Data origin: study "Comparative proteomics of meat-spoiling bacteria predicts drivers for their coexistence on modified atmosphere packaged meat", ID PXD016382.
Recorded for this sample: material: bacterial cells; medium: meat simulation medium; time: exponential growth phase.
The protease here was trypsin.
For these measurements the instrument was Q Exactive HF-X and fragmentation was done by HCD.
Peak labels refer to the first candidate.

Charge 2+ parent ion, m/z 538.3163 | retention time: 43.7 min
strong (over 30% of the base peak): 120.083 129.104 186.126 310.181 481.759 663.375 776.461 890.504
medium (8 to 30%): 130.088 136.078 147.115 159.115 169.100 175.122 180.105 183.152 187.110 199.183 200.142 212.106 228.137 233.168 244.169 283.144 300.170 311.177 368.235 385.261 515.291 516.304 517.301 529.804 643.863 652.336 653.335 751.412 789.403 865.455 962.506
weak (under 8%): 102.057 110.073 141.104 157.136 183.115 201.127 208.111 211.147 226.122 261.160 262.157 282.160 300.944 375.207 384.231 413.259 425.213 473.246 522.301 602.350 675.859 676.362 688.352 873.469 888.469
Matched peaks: y1 +R 175.122 | y3 +PI 385.261 | y4 +M 516.304 | y5 +F 663.375 | y6 +L 776.461 | y7 +N 890.504 | b2 +GK 186.126 | b3 +N 300.170 | b4 +L 413.259 | y3-NH3 368.235 | b2-NH3 169.100 | b3-H2O 282.160 | b3-NH3 283.144 | precursor-NH3^2 529.804 | internal NL-CO 200.142 | internal NL 228.137 | internal NLF 375.207 | imm. F 120.083
Sequence: GKNLFMPIR
ID confidence: 0.99
PTMs: none
Elemental formula: C49H82N14O11S
Monoisotopic mass: 1074.6008 Da
Mass error: +16.0 ppm
Matched intensity: 45%
Measured neutral mass: 1074.618 Da
Stretches of unproven order: G1-K2, P7-I8
Likely interfering peptide: LPNVNIDYK (2+), giving y1 147.115 | b2 211.147 | y2 310.181 | y5 652.336 | y6 751.412 | y7 865.455 | y8 962.506